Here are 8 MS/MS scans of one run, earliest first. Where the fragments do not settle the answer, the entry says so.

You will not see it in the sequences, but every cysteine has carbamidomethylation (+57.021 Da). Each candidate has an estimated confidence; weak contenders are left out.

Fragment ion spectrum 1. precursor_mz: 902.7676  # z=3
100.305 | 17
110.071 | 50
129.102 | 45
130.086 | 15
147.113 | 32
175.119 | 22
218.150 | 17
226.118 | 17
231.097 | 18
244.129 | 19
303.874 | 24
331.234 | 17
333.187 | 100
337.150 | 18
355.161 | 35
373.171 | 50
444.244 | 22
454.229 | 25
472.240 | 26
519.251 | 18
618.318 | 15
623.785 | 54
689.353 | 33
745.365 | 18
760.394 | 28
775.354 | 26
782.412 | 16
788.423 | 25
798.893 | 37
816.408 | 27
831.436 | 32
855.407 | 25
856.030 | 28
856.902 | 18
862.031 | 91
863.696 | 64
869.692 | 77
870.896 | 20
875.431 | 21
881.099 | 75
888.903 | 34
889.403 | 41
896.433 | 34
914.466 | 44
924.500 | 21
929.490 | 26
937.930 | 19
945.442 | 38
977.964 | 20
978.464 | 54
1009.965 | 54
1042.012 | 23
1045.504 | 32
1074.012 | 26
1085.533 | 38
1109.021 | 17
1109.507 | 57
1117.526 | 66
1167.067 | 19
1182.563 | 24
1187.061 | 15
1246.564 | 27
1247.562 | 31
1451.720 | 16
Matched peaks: 110.071 is imm H, 175.119 is y1, 226.118 is b3-H2O, 231.097 is internal TE, 244.129 is b3, 333.187 is y3, 355.161 is b4-H2O, 373.171 is b4, 444.244 is a5, 454.229 is b5-H2O, 472.240 is b5, 519.251 is y5, 618.318 is y6, 623.785 is y12^2, 689.353 is y7, 760.394 is y8, 798.893 is b15^2, 816.408 is b8, 831.436 is y9, 855.407 is b16-H2O^2, 856.902 is y17-CH4SO^2, 881.099 is parent-CH4SO^3, 888.903 is y17^2, 889.403 is y17^2 M+1, 896.433 is parent-H2O^3, 914.466 is y10-CH4SO, 929.490 is b9, 937.930 is b17^2, 945.442 is y18^2, 977.964 is y19-CH4SO^2, 978.464 is y10, 1009.965 is y19^2, 1042.012 is y20-CH4SO^2, 1045.504 is y11-CH4SO, 1074.012 is y20^2, 1085.533 is y21-CH4SO^2, 1109.021 is y21-NH3^2, 1109.507 is y11, 1117.526 is y21^2, 1167.067 is y22^2, 1182.563 is y12-CH4SO, 1187.061 is b23^2, 1246.564 is y12, 1247.562 is y12 M+1
Hits:
1. AATEVSKELSESQVHMM(ox)AAAVADGTR picked at isotope +1 (0.98)
PTMs: oxidation on M17 | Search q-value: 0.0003 | Observed mass: 2705.281 Da (M+1 peak)

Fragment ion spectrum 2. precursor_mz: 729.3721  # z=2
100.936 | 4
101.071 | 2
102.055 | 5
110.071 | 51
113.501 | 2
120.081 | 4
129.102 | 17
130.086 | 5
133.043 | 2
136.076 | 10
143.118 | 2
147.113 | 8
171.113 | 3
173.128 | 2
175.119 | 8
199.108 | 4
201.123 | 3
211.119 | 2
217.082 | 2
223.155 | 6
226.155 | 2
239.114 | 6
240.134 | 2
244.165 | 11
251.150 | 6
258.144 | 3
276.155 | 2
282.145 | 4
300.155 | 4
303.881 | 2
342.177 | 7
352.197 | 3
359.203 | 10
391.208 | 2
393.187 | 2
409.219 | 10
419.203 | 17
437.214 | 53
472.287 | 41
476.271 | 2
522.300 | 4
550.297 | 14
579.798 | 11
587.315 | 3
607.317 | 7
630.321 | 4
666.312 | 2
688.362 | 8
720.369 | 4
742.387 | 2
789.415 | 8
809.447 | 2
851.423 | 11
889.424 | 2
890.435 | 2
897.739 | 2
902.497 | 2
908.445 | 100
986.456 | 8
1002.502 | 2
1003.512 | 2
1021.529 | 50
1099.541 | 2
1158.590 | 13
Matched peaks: 110.071 is imm H, 136.076 is imm Y, 171.113 is a2, 175.119 is y1, 199.108 is b2, 211.119 is internal TH-CO, 217.082 is internal TD, 223.155 is internal HI-CO, 239.114 is internal TH, 251.150 is internal HI, 282.145 is b3-H2O, 300.155 is b3, 342.177 is y3-NH3, 352.197 is internal ITH, 359.203 is y3, 409.219 is a4, 419.203 is b4-H2O, 437.214 is b4, 472.287 is y4, 522.300 is a5, 550.297 is b5, 579.798 is y10^2, 587.315 is y5, 607.317 is b6, 630.321 is y11^2, 688.362 is y6, 720.369 is parent-H2O^2, 851.423 is y7, 890.435 is y8-H2O, 908.445 is y8, 986.456 is b9, 1003.512 is y9-H2O, 1021.529 is y9, 1099.541 is b10, 1158.590 is y10
Hits:
1. (fo)-GITHIGYTDLPSR (0.85)
PTMs: formylation on the N-terminus | Mass error: -1.0 ppm | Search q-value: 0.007 | Observed mass: 1456.730 Da

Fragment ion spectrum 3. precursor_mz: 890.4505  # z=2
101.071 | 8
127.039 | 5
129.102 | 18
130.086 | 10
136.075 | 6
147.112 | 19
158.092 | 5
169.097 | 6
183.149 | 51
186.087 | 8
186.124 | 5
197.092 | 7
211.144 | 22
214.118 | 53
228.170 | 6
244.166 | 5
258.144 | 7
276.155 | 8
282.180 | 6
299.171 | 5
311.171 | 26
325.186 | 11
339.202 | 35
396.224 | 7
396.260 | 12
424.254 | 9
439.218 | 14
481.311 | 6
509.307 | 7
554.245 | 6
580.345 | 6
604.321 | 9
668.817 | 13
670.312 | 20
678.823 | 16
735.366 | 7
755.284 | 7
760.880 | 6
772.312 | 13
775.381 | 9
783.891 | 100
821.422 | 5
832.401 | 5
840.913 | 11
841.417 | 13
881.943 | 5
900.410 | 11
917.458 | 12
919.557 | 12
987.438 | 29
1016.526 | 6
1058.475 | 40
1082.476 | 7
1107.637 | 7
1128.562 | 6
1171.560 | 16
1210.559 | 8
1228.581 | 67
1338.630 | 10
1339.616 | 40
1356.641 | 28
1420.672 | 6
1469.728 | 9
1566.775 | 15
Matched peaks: 101.071 is imm Q, 129.102 is y1-H2O, 130.086 is y1-NH3, 136.075 is imm Y, 147.112 is y1, 158.092 is internal QG-CO, 183.149 is internal PI-CO, 186.087 is internal QG, 186.124 is a2, 197.092 is b2-NH3, 211.144 is internal PI, 214.118 is b2, 258.144 is y2-H2O, 276.155 is y2, 299.171 is internal IQG, 311.171 is b3, 325.186 is internal NPI, 339.202 is internal PIQ, 396.224 is internal PIQG, 396.260 is a4, 424.254 is b4, 439.218 is y3, 509.307 is internal PIQGL, 554.245 is y4, 580.345 is internal PIQGLA, 670.312 is y11-NH3^2, 678.823 is y11^2, 735.366 is y12^2, 755.284 is y5-NH3, 772.312 is y5, 775.381 is y13-NH3^2, 783.891 is y13^2, 832.401 is y14-NH3^2, 840.913 is y14^2, 841.417 is y14^2 M+1, 900.410 is y6, 987.438 is y7, 1058.475 is y8, 1171.560 is y9, 1228.581 is y10, 1338.630 is y11-H2O, 1339.616 is y11-NH3, 1356.641 is y11, 1469.728 is y12, 1566.775 is y13
Hits:
1. VNPIQGLASKW(diox)DYEK (0.90)
PTMs: dioxidation on W11 | Mass error: +1.4 ppm | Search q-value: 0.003 | Observed mass: 1778.886 Da

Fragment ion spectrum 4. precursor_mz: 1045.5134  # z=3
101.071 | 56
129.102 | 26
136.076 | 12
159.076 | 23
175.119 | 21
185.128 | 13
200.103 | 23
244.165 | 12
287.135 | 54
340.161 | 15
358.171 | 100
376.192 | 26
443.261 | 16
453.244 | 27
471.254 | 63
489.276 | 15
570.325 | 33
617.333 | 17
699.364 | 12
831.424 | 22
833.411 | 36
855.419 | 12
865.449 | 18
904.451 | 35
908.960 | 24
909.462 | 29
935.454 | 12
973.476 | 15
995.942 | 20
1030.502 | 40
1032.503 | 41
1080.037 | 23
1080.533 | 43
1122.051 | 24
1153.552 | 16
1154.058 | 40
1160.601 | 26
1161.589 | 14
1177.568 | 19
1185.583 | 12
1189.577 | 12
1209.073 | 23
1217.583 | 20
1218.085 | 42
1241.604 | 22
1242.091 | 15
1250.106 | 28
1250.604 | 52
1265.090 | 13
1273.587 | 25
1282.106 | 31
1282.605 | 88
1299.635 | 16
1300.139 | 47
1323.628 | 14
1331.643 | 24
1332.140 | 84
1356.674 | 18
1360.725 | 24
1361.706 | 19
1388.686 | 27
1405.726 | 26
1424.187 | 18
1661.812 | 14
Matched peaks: 101.071 is imm Q, 159.076 is b2, 175.119 is y1, 185.128 is internal AL, 200.103 is internal AQ, 287.135 is b3, 340.161 is b4-H2O, 358.171 is b4, 376.192 is y3, 443.261 is a5, 453.244 is b5-H2O, 471.254 is b5, 489.276 is y4, 570.325 is b6, 617.333 is y5, 699.364 is b7, 833.411 is y7, 904.451 is y8, 908.960 is y17^2, 909.462 is y17^2 M+1, 973.476 is y18^2, 1030.502 is y19^2, 1032.503 is y9, 1080.037 is y20^2, 1080.533 is y20^2 M+1, 1153.552 is y21^2, 1154.058 is y21^2 M+1, 1160.601 is y10, 1185.583 is y22-CH4SO^2, 1209.073 is y22-NH3^2, 1217.583 is y22^2, 1218.085 is y22^2 M+1, 1250.106 is y23-CH4SO^2, 1250.604 is y23-CH4SO^2 M+1, 1273.587 is y23-NH3^2, 1282.106 is y23^2, 1282.605 is y23^2 M+1, 1299.635 is y24-CH4SO^2, 1300.139 is y24-CH4SO^2 M+1, 1331.643 is y24^2, 1332.140 is y24^2 M+1, 1360.725 is y12
Hits:
1. SAQALVEQM(ox)VNEGVNADSIKQASEQLNSR picked at isotope +2 (0.95)
PTMs: oxidation on M9 | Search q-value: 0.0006 | Observed mass: 3133.518 Da (M+2 peak)

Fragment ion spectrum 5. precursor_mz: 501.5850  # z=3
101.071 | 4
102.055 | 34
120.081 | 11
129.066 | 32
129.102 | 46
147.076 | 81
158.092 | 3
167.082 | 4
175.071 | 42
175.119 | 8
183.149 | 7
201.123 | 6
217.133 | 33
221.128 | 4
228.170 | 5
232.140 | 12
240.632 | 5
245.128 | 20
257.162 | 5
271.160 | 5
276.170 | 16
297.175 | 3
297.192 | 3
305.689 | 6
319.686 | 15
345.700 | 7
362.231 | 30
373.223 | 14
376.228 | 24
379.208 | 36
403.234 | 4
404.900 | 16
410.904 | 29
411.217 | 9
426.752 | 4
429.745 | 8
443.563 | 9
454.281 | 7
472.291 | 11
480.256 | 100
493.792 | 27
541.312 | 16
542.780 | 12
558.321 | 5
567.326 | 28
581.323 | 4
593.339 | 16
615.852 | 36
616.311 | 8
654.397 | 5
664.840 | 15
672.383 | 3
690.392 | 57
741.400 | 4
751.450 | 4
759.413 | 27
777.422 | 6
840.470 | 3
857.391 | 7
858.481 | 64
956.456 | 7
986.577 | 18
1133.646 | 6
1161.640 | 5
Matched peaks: 120.081 is imm F, 147.076 is a2, 158.092 is y1-NH3, 175.071 is b2, 175.119 is y1, 217.133 is internal PF-CO, 228.170 is internal KV, 232.140 is y2, 240.632 is y4^2, 245.128 is internal PF, 276.170 is internal FK, 297.175 is y5^2, 345.700 is y6^2, 373.223 is internal PFK, 379.208 is y3, 429.745 is y8-H3PO4^2, 443.563 is y11^3, 472.291 is internal PFKV, 480.256 is y4, 493.792 is y9-H3PO4^2, 542.780 is y9^2, 567.326 is y10-H3PO4^2, 593.339 is y5, 615.852 is y11-H3PO4^2, 616.311 is y10^2, 664.840 is y11^2, 672.383 is y6-H2O, 690.392 is y6, 759.413 is y7-H3PO4, 857.391 is y7, 858.481 is y8-H3PO4, 956.456 is y8, 986.577 is y9-H3PO4, 1133.646 is y10-H3PO4
Hits:
1. SSPFKVS(ph)PLTFGR (0.99)
PTMs: phosphorylation on S7 | Mass error: +0.1 ppm | Observed mass: 1501.733 Da

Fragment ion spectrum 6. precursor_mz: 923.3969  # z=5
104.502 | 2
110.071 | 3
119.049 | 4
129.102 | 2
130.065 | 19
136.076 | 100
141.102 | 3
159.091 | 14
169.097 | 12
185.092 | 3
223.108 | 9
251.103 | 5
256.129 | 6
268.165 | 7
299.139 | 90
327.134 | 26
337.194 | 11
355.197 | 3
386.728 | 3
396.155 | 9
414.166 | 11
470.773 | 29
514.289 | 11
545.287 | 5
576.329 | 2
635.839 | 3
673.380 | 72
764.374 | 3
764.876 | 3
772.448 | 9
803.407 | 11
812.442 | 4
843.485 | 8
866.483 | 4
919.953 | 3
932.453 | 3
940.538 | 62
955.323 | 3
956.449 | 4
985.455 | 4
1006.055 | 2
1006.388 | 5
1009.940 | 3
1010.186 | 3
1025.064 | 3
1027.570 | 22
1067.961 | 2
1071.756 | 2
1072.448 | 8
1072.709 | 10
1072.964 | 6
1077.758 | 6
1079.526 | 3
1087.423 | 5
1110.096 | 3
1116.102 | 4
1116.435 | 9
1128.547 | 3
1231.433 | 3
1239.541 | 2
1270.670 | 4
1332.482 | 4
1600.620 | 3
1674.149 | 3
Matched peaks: 110.071 is imm H, 129.102 is y1-H2O, 136.076 is imm Y, 141.102 is internal PA-CO, 159.091 is imm W, 169.097 is internal PA, 185.092 is internal PS, 223.108 is internal YS-CO, 251.103 is internal YS, 256.129 is internal SPA, 268.165 is internal PAV, 299.139 is a2, 327.134 is b2, 337.194 is y5^2, 355.197 is internal SPAV, 386.728 is y6^2, 396.155 is b3-H2O, 414.166 is b3, 470.773 is y8^2, 514.289 is y9^2, 576.329 is y4, 635.839 is y11^2, 673.380 is y5, 772.448 is y6, 843.485 is y7, 940.538 is y8, 956.449 is y16^2, 985.455 is y25^3, 1027.570 is y9, 1270.670 is y11
Hits:
1. YYSYYCDEHFETPSGSYWDHIHCTQDGWSPAVPCLRK picked at isotope +1 (0.90)
PTMs: only the fixed ones | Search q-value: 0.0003 | Observed mass: 4611.948 Da (M+1 peak)

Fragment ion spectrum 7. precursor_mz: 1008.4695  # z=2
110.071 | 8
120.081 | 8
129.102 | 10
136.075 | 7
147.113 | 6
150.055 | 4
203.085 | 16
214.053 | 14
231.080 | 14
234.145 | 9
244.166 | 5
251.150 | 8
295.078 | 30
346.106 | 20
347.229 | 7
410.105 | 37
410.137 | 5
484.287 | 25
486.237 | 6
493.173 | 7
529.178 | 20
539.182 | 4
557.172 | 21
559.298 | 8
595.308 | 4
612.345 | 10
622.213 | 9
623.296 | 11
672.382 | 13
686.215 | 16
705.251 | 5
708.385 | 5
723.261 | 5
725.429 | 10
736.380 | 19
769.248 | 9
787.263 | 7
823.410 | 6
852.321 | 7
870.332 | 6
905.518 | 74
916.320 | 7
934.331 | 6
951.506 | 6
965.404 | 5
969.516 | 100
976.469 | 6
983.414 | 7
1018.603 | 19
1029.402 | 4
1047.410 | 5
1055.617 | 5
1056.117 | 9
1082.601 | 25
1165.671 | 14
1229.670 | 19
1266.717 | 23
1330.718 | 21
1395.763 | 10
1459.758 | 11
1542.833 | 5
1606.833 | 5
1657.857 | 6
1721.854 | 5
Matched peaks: 110.071 is imm H, 120.081 is imm F, 129.102 is y1-H2O, 147.113 is y1, 234.145 is y2, 251.150 is internal HI, 295.078 is b2, 347.229 is y3, 410.105 is b3, 484.287 is y4, 486.237 is internal PM(ox)LQ, 529.178 is a4, 557.172 is b4, 612.345 is y5, 623.296 is internal PM(ox)LQH, 686.215 is b5, 725.429 is y6, 736.380 is internal PM(ox)LQHI, 769.248 is b6-H2O, 787.263 is b6, 905.518 is y8-CH4SO, 916.320 is b7-H2O, 934.331 is b7, 951.506 is y8-H2O, 969.516 is y8, 976.469 is parent-CH4SO^2, 1018.603 is y9-CH4SO, 1029.402 is b8-H2O, 1047.410 is b8, 1082.601 is y9, 1165.671 is y10-CH4SO, 1229.670 is y10, 1266.717 is y11-CH4SO, 1330.718 is y11, 1395.763 is y12-CH4SO, 1459.758 is y12, 1542.833 is y13-CH4SO, 1606.833 is y13, 1657.857 is y14-CH4SO, 1721.854 is y14
Hits:
1. M(diox)MDFETFLPM(ox)LQHISK (0.60)
2. MM(diox)DFETFLPM(ox)LQHISK (0.25)
These differ only in where the modification sits.
Observed mass: 2014.924 Da

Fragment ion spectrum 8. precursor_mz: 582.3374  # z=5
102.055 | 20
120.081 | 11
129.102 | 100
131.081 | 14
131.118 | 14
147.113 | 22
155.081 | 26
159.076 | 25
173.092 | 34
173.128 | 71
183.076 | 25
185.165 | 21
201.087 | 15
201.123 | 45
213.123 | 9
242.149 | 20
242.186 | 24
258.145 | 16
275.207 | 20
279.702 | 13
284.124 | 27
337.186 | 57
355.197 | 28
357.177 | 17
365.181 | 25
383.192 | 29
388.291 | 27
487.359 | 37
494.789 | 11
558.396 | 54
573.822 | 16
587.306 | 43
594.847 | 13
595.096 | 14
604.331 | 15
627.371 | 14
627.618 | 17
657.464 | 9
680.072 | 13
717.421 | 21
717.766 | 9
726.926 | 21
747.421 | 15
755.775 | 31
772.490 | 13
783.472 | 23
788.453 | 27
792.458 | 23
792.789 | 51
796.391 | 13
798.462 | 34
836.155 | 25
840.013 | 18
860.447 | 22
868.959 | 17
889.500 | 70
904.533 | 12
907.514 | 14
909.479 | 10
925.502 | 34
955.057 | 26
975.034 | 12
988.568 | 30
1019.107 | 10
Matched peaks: 102.055 is a1, 129.102 is y1-H2O, 147.113 is y1, 173.092 is a2, 183.076 is b2-H2O, 201.087 is b2, 275.207 is y2, 279.702 is y5^2, 284.124 is b3-H2O, 357.177 is internal IQD, 383.192 is b4-H2O, 388.291 is y3, 487.359 is y4, 558.396 is y5, 657.464 is y6, 726.926 is y13^2, 755.775 is y20^3, 772.490 is y7, 783.472 is y14^2, 798.462 is y21^3, 836.155 is y22^3, 840.013 is y15^2, 904.533 is y16^2, 955.057 is y17^2, 1019.107 is y18^2
Hits:
1. EATVIQDLKTELLQRPGIEDVAVLKK picked at isotope +1 (0.99)
PTMs: none | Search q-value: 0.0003 | Observed mass: 2906.651 Da (M+1 peak)

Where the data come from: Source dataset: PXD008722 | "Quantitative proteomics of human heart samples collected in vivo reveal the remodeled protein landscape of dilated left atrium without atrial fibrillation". The sample is from Homo sapiens. Conditions of this sample: material: right atrium biopsy; clinical group: mitral valve regurgitation; fraction: 4. Protease for the digest: trypsin. MS instrument: Q Exactive | fragmentation: HCD.